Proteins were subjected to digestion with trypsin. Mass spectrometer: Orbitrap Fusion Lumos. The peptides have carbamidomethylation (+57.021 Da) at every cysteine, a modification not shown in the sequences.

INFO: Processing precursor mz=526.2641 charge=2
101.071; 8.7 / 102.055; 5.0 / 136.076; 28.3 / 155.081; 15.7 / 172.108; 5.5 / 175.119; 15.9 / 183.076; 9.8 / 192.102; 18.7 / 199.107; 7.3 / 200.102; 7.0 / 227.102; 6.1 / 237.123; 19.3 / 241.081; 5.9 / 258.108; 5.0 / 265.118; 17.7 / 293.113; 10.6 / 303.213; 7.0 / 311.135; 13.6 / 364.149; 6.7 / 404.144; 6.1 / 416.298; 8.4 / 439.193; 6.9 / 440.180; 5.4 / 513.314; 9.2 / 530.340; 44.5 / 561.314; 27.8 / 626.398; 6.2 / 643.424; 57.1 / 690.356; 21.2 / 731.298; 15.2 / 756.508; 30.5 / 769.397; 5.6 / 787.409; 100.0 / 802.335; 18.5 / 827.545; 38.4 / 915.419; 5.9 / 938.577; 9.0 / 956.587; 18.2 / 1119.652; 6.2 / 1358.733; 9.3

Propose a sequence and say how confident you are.
YTPESLWR
Assignment confidence: 0.99

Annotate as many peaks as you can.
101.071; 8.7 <n/a> / 102.055; 5.0 <E immonium> / 136.076; 28.3 <Y immonium> / 155.081; 15.7 <n/a> / 172.108; 5.5 <n/a> / 175.119; 15.9 <y1> / 183.076; 9.8 <n/a> / 192.102; 18.7 <n/a> / 199.107; 7.3 <n/a> / 200.102; 7.0 <n/a> / 227.102; 6.1 <n/a> / 237.123; 19.3 <a2> / 241.081; 5.9 <n/a> / 258.108; 5.0 <n/a> / 265.118; 17.7 <b2> / 293.113; 10.6 <n/a> / 303.213; 7.0 <n/a> / 311.135; 13.6 <n/a> / 364.149; 6.7 <n/a> / 404.144; 6.1 <n/a> / 416.298; 8.4 <n/a> / 439.193; 6.9 <n/a> / 440.180; 5.4 <n/a> / 513.314; 9.2 <n/a> / 530.340; 44.5 <n/a> / 561.314; 27.8 <y4> / 626.398; 6.2 <n/a> / 643.424; 57.1 <n/a> / 690.356; 21.2 <y5> / 731.298; 15.2 <n/a> / 756.508; 30.5 <n/a> / 769.397; 5.6 <y6-H2O> / 787.409; 100.0 <y6> / 802.335; 18.5 <n/a> / 827.545; 38.4 <n/a> / 915.419; 5.9 <n/a> / 938.577; 9.0 <n/a> / 956.587; 18.2 <n/a> / 1119.652; 6.2 <n/a> / 1358.733; 9.3 <n/a>

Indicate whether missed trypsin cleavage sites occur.
No site was missed.

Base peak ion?
That peak, m/z 787.409, is y6: the last 6 residues (PESLWR), charge 1+.

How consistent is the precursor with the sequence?
Theoretical m/z 526.2640; mass error +0.2 ppm.

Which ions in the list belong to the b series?
b2.